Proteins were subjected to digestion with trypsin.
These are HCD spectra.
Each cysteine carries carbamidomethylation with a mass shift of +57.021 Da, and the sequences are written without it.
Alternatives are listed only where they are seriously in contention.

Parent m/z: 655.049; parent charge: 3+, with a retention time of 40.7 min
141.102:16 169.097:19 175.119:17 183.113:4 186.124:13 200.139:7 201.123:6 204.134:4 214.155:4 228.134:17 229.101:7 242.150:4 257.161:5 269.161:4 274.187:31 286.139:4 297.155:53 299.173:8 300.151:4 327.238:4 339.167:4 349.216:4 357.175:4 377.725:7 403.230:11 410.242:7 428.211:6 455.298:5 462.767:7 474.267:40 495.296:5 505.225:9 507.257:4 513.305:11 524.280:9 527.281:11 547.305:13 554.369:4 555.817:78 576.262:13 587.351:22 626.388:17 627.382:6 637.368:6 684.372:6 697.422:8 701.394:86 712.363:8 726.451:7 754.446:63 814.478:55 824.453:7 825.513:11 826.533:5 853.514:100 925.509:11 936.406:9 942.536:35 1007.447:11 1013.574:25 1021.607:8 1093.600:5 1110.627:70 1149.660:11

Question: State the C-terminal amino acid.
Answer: Arginine (R).

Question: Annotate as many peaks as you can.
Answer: 175.119 y1 +R, 274.187 y2 +V, 403.230 y3 +E, 474.267 y4 +A, 587.351 y5 +I, 701.394 y6 +N, 814.478 y7 +I, 942.536 y8 +Q, 1013.574 y9 +A, 1110.627 y10 +P, 555.817 y10 2+, 327.238 b3 +KVV, 513.305 b5 +AD, 626.388 b6 +I, 697.422 b7 +A, 349.216 b7 2+, 754.446 b8 +G, 377.725 b8 2+, 853.514 b9 +V, 1021.607 b11 +PA, 1149.660 b12 +Q, 257.161 y2-NH3, 684.372 y6-NH3, 925.509 y8-NH3, 462.767 y8-H2O 2+, 1093.600 y10-NH3, 547.305 y10-NH3 2+, 495.296 b5-H2O, 726.451 a8, 141.102 int PA-CO, 169.097 int PA, 200.139 int IN-CO, 214.155 int QI-CO, 228.134 int IN, 242.150 int QI, 286.139 int VAD, 297.155 int PAQ, 299.173 int NIA, 357.175 int DIAG, 410.242 int PAQI, 428.211 int NIAE, 524.280 int PAQIN, 637.368 int PAQINI

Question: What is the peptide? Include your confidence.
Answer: KVVADIAGVPAQINIAEVR
Probability correct: 0.99

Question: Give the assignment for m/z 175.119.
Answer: m/z 175.119: y1, the last residue (R), charge 1+.

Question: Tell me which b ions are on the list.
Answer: b3, b5, b6, b7, b8, b9, b11 and b12.